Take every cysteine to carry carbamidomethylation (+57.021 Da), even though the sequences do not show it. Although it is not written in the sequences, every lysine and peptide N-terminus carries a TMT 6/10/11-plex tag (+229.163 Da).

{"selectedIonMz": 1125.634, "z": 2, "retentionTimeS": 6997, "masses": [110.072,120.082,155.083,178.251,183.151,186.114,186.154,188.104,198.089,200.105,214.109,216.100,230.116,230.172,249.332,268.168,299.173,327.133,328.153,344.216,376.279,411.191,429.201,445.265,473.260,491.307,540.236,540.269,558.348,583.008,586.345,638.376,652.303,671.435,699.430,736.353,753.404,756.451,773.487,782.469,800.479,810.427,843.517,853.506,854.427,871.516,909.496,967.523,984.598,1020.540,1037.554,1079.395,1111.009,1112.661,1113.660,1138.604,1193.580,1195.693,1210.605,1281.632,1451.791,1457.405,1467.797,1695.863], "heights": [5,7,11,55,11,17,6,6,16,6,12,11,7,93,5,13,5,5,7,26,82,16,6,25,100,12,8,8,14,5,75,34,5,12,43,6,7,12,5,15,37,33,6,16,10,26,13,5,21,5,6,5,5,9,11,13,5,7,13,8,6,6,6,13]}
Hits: {"NELLTALQTQVGDFDK": 0.99}
PTMs: only the fixed ones
Elemental formula: C94[13C]8H166N22[15N]2O32
Intensity explained: 68%
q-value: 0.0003
Species: Desulfitobacterium hafniense
Precursor neutral mass: 2249.253 Da
Fragment ions:
- immonium F, 120.082
- int. QT, 230.116
- tag ion, 230.172
- b1, 344.216
- y1, 376.279
- a2, 445.265
- b2, 473.260
- y2, 491.307
- a3, 558.348
- b3, 586.345
- y3, 638.376
- a4, 671.435
- b4, 699.430
- y4, 753.404
- b5-18, 782.469
- b5, 800.479
- y5, 810.427
- a6, 843.517
- b6-18, 853.506
- b6, 871.516
- y6, 909.496
- b7, 984.598
- y7, 1037.554
- b8, 1112.661
- b8 iso1, 1113.660
- y8, 1138.604
- b9-18, 1195.693

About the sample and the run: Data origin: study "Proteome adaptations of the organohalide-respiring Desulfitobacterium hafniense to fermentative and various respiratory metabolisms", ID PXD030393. The sample was taken from Desulfitobacterium hafniense DCB-2. Sample conditions: strain: DCB-2; material: cells; extract: OFF-Gel peptide fraction; fraction: 01. The proteins had been digested by trypsin. Fragmentation was carried out by HCD, with Orbitrap Fusion Lumos as the instrument.